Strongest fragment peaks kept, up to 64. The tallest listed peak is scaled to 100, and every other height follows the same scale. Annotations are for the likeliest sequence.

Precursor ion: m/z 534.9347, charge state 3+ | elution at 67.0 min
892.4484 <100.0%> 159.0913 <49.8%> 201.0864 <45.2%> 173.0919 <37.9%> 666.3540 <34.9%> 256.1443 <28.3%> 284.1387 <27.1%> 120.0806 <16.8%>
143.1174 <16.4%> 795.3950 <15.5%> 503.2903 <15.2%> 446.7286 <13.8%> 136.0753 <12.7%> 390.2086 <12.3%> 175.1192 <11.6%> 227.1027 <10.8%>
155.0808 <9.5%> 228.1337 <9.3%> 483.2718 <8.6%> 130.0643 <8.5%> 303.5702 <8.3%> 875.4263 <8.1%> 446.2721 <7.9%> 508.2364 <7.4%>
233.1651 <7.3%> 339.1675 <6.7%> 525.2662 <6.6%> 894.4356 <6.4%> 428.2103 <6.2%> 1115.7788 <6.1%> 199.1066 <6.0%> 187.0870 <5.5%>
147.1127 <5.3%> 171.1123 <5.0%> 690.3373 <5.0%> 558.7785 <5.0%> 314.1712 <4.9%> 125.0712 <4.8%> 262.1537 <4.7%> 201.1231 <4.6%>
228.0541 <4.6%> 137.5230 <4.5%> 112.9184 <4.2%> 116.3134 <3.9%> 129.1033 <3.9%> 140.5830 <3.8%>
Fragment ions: y1 (175.1192), y3 (390.2086), y4 (503.2903), y5 (666.3540), y6 (795.3950), y7 (892.4484), y7²⁺ (446.7286), b2 (201.0864), b3 (314.1712), b4 (428.2103), b5 (525.2662), y7-NH3 (875.4263), b5-NH3 (508.2364), a2 (173.0919), internal-PE-CO (199.1066), internal-PE (227.1027), internal-LN (228.1337), internal-PW-CO (256.1443), internal-PW (284.1387), immonium Y (136.0753), immonium W (159.0913)
Best hit: AELNPWPEYINTR [99%]
Elemental formula: C73H107N19O22 | Calculated monoisotopic mass: 1601.7838 Da | Precursor mass error: -1.0 ppm | Intensity explained: 73% | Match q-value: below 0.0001 | Organism: Bos taurus | Observed mass: 1601.782 Da | Residues the ladder does not order: A1-E2, N11-T12

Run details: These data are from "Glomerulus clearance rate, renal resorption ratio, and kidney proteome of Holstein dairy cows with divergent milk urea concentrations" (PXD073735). Species of origin: Bos taurus. Recorded for this sample: strain: German Holstein; material: kidney cortex and medulla; medium: total mixed ration, 15% crude protein. The protein sample was treated with trypsin for digestion. Which instrument? Q Exactive HF.